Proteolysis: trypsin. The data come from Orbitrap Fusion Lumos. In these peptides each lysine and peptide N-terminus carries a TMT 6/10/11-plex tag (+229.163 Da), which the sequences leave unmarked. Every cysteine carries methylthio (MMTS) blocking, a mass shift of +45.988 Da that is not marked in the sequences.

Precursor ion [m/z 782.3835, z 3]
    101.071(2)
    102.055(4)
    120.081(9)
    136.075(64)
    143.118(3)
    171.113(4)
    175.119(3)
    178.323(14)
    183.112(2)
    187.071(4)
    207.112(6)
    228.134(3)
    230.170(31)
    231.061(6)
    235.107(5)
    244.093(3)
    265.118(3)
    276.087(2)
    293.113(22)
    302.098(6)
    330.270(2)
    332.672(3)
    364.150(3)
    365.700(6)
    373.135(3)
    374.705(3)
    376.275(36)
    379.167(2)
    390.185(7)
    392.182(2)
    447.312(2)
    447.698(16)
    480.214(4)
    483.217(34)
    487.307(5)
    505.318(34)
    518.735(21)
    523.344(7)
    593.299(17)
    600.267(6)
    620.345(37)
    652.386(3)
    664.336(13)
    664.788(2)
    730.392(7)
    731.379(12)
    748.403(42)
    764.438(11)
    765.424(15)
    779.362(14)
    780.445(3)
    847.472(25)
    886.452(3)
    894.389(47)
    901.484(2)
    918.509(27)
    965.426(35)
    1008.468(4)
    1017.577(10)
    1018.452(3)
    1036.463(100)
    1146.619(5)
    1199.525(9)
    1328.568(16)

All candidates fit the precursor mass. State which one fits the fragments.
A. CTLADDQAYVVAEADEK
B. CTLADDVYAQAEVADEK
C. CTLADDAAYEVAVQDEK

Chosen: C (CTLADDAAYEVAVQDEK). b and y ion matches: 9 for A, 9 for B and 19 for C.

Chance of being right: 0.99
Assigned peaks: 101.071: immonium Q, 102.055: immonium E, 136.075: immonium Y, 143.118: int VA-CO, 171.113: int VA, 187.071: int AD, 207.112: int AY-CO, 228.134: int VQ, 230.170: intact tag, 231.061: int DD, 235.107: int AY, 244.093: int QD, 265.118: int YE-CO, 293.113: int YE, 302.098: int ADD, 364.150: int AYE, 365.700: y4-H2O 2+, 373.135: int QDE, 374.705: y4 2+, 376.275: y1, 379.167: b1, 392.182: int YEV, 480.214: b2, 487.307: y2-H2O, 505.318: y2, 593.299: b3, 620.345: y3, 664.336: b4, 730.392: y4-H2O, 731.379: y4-NH3, 748.403: y4, 779.362: b5, 847.472: y5, 894.389: b6, 901.484: y6-NH3, 918.509: y6, 965.426: b7, 1008.468: a8, 1017.577: y7, 1018.452: b8-H2O, 1036.463: b8, 1146.619: y8, 1199.525: b9, 1328.568: b10